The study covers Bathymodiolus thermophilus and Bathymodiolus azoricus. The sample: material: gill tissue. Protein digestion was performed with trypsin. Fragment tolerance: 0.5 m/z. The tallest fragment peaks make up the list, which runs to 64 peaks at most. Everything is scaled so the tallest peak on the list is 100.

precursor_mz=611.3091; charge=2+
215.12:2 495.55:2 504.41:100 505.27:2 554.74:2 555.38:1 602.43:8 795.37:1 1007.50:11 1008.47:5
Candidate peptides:
1) ITPDGGSNSFVK | 0.90
Calculated mass: 1220.6037 Da
Matched intensity: 98%
Backbone bonds with an ion: 3 of 11
Precursor neutral mass: 1220.604 Da
Fragment ions: b(2) 215.12; y(10)-H2O²⁺ 495.55; y(10)²⁺ 504.41; y(11)²⁺ 554.74; parent-H2O²⁺ 602.43; y(8) 795.37; y(10) 1007.50; y(10) M+1 1008.47